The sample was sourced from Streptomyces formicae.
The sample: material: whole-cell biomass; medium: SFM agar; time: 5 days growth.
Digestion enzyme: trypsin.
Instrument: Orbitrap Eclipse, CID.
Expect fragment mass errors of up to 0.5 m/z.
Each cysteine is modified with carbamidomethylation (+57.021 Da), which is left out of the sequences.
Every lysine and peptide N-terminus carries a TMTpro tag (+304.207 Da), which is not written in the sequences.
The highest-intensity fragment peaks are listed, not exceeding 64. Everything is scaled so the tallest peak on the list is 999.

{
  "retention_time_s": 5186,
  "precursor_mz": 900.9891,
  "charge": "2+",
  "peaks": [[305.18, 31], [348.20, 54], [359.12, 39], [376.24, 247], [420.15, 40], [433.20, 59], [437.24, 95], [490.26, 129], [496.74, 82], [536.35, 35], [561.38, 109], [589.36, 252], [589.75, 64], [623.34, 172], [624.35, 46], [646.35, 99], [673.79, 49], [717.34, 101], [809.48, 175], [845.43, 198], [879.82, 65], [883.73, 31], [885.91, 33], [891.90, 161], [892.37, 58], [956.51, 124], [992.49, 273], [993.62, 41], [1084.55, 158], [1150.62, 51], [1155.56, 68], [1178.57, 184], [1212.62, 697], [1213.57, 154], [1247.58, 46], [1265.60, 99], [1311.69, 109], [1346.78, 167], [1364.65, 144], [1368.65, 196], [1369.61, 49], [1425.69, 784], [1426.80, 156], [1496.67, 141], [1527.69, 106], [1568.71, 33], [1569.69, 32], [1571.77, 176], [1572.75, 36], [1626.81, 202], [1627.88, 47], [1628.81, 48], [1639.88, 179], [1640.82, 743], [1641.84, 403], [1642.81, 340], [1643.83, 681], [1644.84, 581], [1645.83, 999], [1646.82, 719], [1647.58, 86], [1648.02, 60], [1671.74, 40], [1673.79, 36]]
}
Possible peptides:
1. AGGVGAQFWSVYVR (high)
Mods: only the fixed ones; Calculated mass: 1799.9643 Da; Mass error: -0.4 ppm; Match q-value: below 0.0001; Precursor neutral mass: 1799.964 Da; Residues whose order the peaks leave open: none
Fragment annotation: y13 = 1425.69, y10 = 1212.62, b8 = 992.49, b4 = 589.36, b1 = 376.24, b13 = 1626.81, b7 = 845.43, y12 = 1368.65, b9 = 1178.57, y6 = 809.48, y5 = 623.34, b11-18 = 1346.78, prec-18(2+) = 891.90, y8 = 1084.55, y13+i = 1426.80, y10+i = 1213.57, b11 = 1364.65, b3 = 490.26, y7 = 956.51, y11 = 1311.69, a4 = 561.38, b12 = 1527.69, b6 = 717.34, b5 = 646.35, b10 = 1265.60, y3 = 437.24, y9 = 1155.56, b2 = 433.20, a1 = 348.20, a9 = 1150.62, y12+i = 1369.61, b13+i = 1627.88, y5+i = 624.35, b10-18 = 1247.58, b8+i = 993.62, y3-17 = 420.15, y4 = 536.35